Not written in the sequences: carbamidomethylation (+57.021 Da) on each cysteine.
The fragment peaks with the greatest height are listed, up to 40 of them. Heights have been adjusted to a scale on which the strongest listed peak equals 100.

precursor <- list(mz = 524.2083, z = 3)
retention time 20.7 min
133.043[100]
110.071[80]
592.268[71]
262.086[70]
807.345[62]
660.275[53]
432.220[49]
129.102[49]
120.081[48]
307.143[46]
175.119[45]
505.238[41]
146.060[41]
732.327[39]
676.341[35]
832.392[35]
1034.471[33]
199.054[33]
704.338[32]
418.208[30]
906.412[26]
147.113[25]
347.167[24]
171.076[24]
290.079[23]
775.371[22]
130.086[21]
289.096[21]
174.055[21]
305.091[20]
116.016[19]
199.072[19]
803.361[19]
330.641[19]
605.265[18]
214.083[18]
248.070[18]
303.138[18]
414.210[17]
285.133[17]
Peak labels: imm. H (110.07); imm. F (120.08); y1-H2O (129.10); y1-NH3 (130.09); a1 (133.04); y1 (147.11); SC internal (248.07); a2 (262.09); FH internal (285.13); CGA internal (289.10); b2 (290.08); SCG internal (305.09); y2 (307.14); y5^2 (330.64); y5 (660.28); y6 (807.35); y7 (906.41); y9 (1034.47)
Candidates, best first: {"CESCGAVFHSECK": 0.99}
PTMs: only the fixed ones
Theoretical neutral mass: 1569.6010 Da
Share of listed intensity explained: 52%
Bond coverage: 7 of 12
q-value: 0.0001
Measured neutral mass: 1569.603 Da
Order not shown by the fragments: C1-E2, S3-C4, G5-A6, H9-E11

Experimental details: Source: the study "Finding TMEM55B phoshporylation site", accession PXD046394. Sample source (organism): Homo sapiens. Recorded for this sample: strain: U2OS; material: cells; genotype: TMEM55B wild type-GFP expression (adenovirus); extract: GFP pull-down, gel band, chymotrypsin digest. Acquisition details: instrument Orbitrap Fusion Lumos, fragmentation HCD.